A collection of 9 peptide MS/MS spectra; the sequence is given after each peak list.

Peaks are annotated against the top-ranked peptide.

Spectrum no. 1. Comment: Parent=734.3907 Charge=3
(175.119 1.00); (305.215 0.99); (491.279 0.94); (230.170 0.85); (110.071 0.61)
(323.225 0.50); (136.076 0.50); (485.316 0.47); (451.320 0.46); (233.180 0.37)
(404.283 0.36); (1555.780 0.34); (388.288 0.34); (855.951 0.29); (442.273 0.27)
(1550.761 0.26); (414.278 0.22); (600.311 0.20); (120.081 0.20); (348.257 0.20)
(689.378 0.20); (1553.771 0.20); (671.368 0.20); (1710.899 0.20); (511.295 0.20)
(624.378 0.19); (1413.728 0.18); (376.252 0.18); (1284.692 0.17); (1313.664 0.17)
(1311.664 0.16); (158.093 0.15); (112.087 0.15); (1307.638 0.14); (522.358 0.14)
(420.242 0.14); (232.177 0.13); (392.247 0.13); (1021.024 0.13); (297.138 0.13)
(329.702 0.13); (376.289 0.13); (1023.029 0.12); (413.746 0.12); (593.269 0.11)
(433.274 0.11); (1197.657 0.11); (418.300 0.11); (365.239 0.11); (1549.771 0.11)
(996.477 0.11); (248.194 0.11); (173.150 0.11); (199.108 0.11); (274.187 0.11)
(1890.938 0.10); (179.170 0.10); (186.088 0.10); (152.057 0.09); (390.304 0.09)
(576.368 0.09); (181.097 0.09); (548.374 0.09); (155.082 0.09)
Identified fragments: y1 +R at 175.119 | y7 at 1197.657 | y8 +S at 1284.692 | y9 +E at 1413.728 | y12 +PTV at 1710.899 | y12^2 at 855.951 | b1 +(tmtpro)-A at 376.252 | b2 +D at 491.279 | b4 +PT at 689.378 | y1-NH3 at 158.093 | b4-H2O at 671.368 | a1 at 348.257 | immonium R-NH3 at 112.087 | immonium F at 120.081 | whole tag at 305.215
Likeliest peptide: (tmtpro)-ADPTVESEEAFK(tmtpro)NR
Conf.: very high
PTMs: a TMTpro tag on the N-terminus and a TMTpro tag on K12
Error: -5.4 ppm
Order not fixed by the main ion series: P3-T4, E8-N13

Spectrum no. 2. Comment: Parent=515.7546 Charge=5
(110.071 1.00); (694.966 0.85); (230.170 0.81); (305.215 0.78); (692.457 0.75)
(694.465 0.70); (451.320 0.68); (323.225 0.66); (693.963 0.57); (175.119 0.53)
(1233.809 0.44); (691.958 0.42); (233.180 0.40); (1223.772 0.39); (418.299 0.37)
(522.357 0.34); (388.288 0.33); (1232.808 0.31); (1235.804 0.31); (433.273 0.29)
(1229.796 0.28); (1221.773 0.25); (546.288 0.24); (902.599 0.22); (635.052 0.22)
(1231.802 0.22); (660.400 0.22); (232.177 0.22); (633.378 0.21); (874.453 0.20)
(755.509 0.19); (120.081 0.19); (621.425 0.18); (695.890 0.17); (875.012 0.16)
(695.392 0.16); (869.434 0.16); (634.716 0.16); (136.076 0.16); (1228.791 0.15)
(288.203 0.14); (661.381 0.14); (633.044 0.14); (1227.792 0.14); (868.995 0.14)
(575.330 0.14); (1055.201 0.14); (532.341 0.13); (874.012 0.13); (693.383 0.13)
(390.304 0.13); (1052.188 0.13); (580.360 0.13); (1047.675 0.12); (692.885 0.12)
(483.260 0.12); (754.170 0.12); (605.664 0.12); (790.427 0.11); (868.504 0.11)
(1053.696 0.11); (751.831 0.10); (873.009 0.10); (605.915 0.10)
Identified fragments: y1 +K(tmtpro) at 451.320 | y2 +A at 522.357 | y3 +V at 621.425 | y6 +PAL at 902.599 | b9-H2O^2 at 1053.696 | whole tag at 305.215
Likeliest peptide: (tmtpro)-K(tmtpro)AK(tmtpro)K(tmtpro)PALVAK(tmtpro)
Conf.: high
PTMs: a TMTpro tag on the N-terminus, a TMTpro tag on K1, a TMTpro tag on K3, a TMTpro tag on K4 and a TMTpro tag on K10
Error: -2.4 ppm
Order not fixed by the main ion series: K1-K4, P5-L7

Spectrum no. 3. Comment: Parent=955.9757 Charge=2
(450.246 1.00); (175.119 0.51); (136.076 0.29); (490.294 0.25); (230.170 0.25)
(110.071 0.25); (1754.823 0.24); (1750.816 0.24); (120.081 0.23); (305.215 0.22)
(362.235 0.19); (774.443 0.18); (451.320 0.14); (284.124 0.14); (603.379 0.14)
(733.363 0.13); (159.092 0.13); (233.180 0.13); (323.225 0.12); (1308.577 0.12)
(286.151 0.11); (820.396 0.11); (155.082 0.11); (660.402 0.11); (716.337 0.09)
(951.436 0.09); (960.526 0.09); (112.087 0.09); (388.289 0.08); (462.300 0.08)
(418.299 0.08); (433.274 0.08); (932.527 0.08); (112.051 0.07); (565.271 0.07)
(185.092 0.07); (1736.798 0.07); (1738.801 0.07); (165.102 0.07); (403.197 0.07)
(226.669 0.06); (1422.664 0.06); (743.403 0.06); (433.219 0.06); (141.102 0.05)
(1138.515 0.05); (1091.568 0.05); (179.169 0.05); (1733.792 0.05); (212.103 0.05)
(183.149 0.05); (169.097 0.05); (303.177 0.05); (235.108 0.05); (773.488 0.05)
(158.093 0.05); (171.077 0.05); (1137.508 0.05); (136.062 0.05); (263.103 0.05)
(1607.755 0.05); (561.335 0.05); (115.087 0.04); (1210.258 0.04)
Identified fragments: y1 +R at 175.119 | y2 +Q at 303.177 | y3 +F at 450.246 | y4 +D at 565.271 | y6 +PA at 733.363 | y7 +S at 820.396 | y8 +M at 951.436 | y9 +W at 1137.508 | y11 +GN at 1308.577 | b1 +(tmtpro)-G at 362.235 | b2 +Q at 490.294 | b3 +L at 603.379 | b4 +G at 660.402 | b5 +N at 774.443 | b6 +W at 960.526 | b7 +M at 1091.568 | y1-NH3 at 158.093 | y2-NH3 at 286.151 | y3-NH3 at 433.219 | y6-NH3 at 716.337 | a2 at 462.300 | a6 at 932.527 | internal PA-CO at 141.102 | internal PA at 169.097 | internal SP at 185.092 | internal DF-CO at 235.108 | internal DF at 263.103 | internal PAD at 284.124 | immonium R-NH3 at 112.087 | immonium F at 120.081 | immonium W at 159.092 | whole tag at 305.215 | y9 iso1 at 1138.515
Likeliest peptide: (tmtpro)-GQLGNWMSPADFQR
Conf.: very high
PTMs: a TMTpro tag on the N-terminus
Error: -3.2 ppm
Order not fixed by the main ion series: P9-A10

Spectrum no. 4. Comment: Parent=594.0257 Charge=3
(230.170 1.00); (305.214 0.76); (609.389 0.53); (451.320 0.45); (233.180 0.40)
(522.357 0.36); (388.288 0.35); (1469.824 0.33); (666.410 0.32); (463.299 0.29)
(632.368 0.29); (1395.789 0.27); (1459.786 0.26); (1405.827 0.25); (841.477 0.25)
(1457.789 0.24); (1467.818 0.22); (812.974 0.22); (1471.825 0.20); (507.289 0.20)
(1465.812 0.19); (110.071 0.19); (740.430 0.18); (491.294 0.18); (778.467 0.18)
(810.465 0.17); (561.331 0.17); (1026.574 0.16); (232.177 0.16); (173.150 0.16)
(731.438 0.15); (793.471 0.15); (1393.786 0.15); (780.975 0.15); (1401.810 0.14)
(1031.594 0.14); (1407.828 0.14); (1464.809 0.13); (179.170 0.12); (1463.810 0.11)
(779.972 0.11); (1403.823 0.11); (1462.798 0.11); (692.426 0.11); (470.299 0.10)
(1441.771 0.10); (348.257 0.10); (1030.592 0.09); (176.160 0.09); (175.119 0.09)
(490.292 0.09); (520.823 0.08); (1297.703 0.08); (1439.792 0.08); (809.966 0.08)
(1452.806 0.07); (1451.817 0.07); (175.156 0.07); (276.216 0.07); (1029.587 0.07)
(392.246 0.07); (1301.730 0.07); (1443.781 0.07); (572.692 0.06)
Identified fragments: y1 +K(tmtpro) at 451.320 | y2 +A at 522.357 | y3 +S at 609.389 | y4 +M at 740.430 | y5 +T at 841.477 | b1 +(tmtpro)-W(ox) at 507.289 | b2^2 +K(tmtpro) at 470.299 | b3^2 +T at 520.823 | whole tag at 305.214
Likeliest peptide: (tmtpro)-W(ox)K(tmtpro)TMSAK(tmtpro)
Conf.: very high
PTMs: a TMTpro tag on the N-terminus, oxidation on W1, a TMTpro tag on K2 and a TMTpro tag on K7
Error: +1.0 ppm
Order not fixed by the main ion series: none

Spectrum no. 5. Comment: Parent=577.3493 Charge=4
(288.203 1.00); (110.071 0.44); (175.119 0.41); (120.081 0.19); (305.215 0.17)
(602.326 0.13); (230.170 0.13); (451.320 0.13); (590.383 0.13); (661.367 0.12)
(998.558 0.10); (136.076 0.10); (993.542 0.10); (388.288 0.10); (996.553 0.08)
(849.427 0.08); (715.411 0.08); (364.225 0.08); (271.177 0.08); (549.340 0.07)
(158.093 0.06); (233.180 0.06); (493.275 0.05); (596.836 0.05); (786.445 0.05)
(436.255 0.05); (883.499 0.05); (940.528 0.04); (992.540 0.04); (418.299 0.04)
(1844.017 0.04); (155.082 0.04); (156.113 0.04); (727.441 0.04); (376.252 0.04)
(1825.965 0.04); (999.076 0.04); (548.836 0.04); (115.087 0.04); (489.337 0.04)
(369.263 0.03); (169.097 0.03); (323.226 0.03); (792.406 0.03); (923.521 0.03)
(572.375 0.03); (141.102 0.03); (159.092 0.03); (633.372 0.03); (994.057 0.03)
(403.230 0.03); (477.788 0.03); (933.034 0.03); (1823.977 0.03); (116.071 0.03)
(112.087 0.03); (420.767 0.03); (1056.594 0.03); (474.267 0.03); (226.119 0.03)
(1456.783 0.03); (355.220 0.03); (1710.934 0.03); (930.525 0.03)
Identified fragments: y1 +R at 175.119 | y2 +I at 288.203 | y3 +D at 403.230 | y9 at 1456.783 | b1^2 +(tmtpro)-K(tmtpro) at 369.263 | b4^2 +IMD at 548.836 | y1-NH3 at 158.093 | y2-NH3 at 271.177 | immonium R-NH3 at 112.087 | immonium F at 120.081 | whole tag at 305.215
Likeliest peptide: (tmtpro)-K(tmtpro)IMDEFK(tmtpro)VDIR
Conf.: very high
PTMs: a TMTpro tag on the N-terminus, a TMTpro tag on K1 and a TMTpro tag on K7
Error: +1.4 ppm
Order not fixed by the main ion series: M3-D4, E5-V8

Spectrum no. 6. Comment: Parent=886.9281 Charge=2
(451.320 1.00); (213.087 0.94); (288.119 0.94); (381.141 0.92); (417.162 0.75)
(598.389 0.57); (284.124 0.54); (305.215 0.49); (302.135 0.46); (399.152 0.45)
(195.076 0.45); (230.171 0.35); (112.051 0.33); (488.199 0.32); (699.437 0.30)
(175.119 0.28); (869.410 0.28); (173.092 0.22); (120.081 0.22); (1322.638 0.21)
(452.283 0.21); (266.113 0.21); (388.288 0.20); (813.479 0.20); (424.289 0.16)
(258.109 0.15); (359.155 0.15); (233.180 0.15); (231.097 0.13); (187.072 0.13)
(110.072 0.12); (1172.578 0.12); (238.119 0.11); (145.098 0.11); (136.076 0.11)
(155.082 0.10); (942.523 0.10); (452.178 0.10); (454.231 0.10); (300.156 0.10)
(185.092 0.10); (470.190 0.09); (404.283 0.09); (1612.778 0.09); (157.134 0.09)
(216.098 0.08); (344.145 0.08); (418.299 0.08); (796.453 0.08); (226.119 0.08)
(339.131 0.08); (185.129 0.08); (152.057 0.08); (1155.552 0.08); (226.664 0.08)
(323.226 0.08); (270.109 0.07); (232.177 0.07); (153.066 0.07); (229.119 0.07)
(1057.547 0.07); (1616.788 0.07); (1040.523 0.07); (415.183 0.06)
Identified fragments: y1 +K(tmtpro) at 451.320 | y2 +F at 598.389 | y3 +T at 699.437 | y4 +N at 813.479 | y5 +E at 942.523 | y6 +D at 1057.547 | y7 +D at 1172.578 | b2 +(ac)-ST at 231.097 | b3 +A at 302.135 | b4 +D at 417.162 | b5 +A at 488.199 | y4-NH3 at 796.453 | y6-NH3 at 1040.523 | y7-NH3 at 1155.552 | b2-H2O at 213.087 | b3-H2O at 284.124 | b4-H2O at 399.152 | b5-H2O at 470.190 | internal TA-CO at 145.098 | internal TA-H2O at 155.082 | internal AL-CO at 157.134 | internal TA at 173.092 | internal AL at 185.129 | internal AD at 187.072 | internal NT at 216.098 | internal LD at 229.119 | internal ADA at 258.109 | internal TAD-H2O at 270.109 | internal TAD at 288.119 | internal DAL at 300.156 | internal LDD at 344.145 | internal TADA at 359.155 | internal DALD at 415.183 | immonium F at 120.081 | whole tag at 305.215
Likeliest peptide: (ac)-STADALDDENTFK(tmtpro)
Conf.: very high
PTMs: acetylation on the N-terminus and a TMTpro tag on K13
Error: -1.1 ppm
Order not fixed by the main ion series: S1-T2

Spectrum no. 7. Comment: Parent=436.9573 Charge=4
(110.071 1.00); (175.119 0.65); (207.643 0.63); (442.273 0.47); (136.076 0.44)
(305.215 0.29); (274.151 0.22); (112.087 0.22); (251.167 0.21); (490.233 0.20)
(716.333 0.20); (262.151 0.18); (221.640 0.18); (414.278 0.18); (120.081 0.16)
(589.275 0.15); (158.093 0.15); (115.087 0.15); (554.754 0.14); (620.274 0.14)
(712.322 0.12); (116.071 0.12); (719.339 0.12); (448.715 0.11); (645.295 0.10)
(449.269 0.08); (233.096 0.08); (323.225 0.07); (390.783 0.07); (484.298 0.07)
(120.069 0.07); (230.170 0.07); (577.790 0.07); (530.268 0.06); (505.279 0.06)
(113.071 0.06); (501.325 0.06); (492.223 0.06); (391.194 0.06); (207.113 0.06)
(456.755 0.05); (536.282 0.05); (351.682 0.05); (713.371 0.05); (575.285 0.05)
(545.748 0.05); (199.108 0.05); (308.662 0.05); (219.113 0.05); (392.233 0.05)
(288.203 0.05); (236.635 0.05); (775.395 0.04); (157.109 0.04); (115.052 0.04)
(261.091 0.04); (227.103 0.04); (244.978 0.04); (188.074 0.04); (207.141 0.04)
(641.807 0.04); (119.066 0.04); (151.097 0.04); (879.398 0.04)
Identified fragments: y1 +R at 175.119 | y2 +S at 262.151 | y3 +E at 391.194 | y4^2 +R at 274.151 | y7^2 +YAD at 448.715 | b1 +(tmtpro)-H at 442.273 | b1^2 at 221.640 | b3^2 +ME at 351.682 | y1-H2O at 157.109 | y1-NH3 at 158.093 | y4-NH3 at 530.268 | y5-NH3 at 645.295 | y6-NH3 at 716.333 | y7-NH3 at 879.398 | a1 at 414.278 | internal ME-CO at 233.096 | internal ME at 261.091 | immonium H at 110.071 | immonium R-NH3 at 112.087 | immonium Y at 136.076 | whole tag at 305.215
Likeliest peptide: (tmtpro)-HMEM(ox)YADRESR
Conf.: high
Other candidates: (tmtpro)-HM(ox)EMYADRESR - very low
PTMs: a TMTpro tag on the N-terminus and oxidation on M4
Error: +0.4 ppm
Order not fixed by the main ion series: M2-E3, Y5-D7

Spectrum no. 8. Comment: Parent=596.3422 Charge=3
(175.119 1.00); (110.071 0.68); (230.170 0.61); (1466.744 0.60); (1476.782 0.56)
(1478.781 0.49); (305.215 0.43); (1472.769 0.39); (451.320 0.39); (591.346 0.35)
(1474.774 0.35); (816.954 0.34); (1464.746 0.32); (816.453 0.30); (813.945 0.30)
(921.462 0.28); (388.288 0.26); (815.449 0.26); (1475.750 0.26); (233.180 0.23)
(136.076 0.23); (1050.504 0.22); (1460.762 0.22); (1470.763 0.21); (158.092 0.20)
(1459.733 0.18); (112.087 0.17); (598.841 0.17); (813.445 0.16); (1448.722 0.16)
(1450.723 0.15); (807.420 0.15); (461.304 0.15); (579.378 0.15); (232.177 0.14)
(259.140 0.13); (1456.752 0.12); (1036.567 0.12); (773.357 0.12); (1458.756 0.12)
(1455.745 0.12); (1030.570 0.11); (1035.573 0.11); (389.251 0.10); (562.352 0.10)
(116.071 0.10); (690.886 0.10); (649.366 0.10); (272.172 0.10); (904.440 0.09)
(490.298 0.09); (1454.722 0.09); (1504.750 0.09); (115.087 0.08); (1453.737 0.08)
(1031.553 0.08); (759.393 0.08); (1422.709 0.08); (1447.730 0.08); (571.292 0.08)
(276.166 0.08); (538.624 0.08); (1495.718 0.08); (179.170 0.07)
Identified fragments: y1 +R at 175.119 | y2 +T at 276.166 | y3 +L at 389.251 | y4 +T at 490.298 | y5 +T at 591.346 | y7 +SE at 807.420 | y8 +N at 921.462 | y9 +E at 1050.504 | b5^2 at 598.841 | b6^2 +T at 649.366 | y1-NH3 at 158.092 | y2-NH3 at 259.140 | y8-NH3 at 904.440 | b7-H2O^2 at 690.886 | immonium R-NH3 at 112.087 | whole tag at 305.215
Likeliest peptide: (tmtpro)-K(tmtpro)ENSETTLTR
Conf.: very high
PTMs: a TMTpro tag on the N-terminus and a TMTpro tag on K1
Error: -1.9 ppm
Order not fixed by the main ion series: S4-E5

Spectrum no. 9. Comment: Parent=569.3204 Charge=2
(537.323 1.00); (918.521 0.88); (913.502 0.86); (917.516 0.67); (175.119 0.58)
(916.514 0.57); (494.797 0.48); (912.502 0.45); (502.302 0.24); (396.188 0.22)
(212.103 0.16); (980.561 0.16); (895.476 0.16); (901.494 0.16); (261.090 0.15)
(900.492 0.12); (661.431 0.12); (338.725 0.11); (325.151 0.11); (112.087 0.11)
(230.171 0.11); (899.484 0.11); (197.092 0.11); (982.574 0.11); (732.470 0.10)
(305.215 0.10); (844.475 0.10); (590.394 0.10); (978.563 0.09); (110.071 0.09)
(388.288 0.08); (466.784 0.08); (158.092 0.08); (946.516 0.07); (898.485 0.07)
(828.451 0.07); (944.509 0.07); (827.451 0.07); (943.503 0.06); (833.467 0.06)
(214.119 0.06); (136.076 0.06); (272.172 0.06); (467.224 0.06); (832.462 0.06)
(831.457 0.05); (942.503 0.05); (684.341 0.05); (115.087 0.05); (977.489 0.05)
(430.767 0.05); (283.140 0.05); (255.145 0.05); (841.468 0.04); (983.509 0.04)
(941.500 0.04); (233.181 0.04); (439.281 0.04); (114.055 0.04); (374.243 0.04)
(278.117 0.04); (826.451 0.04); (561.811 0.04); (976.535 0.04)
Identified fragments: y1 +R at 175.119 | y5^2 at 439.281 | b1 +(ac)-A at 114.055 | b2 +M(ox) at 261.090 | y1-NH3 at 158.092 | y2-NH3 at 590.394 | y3-NH3 at 661.431 | y4-NH3 at 732.470 | y5-NH3^2 at 430.767 | b2-CH4SO at 197.092 | b3-CH4SO at 325.151 | b4-CH4SO at 396.188 | b5-CH4SO at 467.224 | b6-NH3 at 946.516 | precursor-CH4SO^2 at 537.323 | immonium R-NH3 at 112.087 | whole tag at 305.215
Likeliest peptide: (ac)-AM(ox)QAAK(tmtpro)R
Conf.: high
PTMs: acetylation on the N-terminus, oxidation on M2 and a TMTpro tag on K6
Error: -3.0 ppm
Order not fixed by the main ion series: Q3-K6

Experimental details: In terms of species, the sample is from Homo sapiens. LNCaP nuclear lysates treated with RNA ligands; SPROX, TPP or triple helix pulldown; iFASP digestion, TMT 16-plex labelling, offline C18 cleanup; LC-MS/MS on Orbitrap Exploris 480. Sample conditions: strain: LNCaP; material: nuclear lysate. Digestion protease: trypsin. Data were collected with HCD fragmentation on Orbitrap Exploris 480.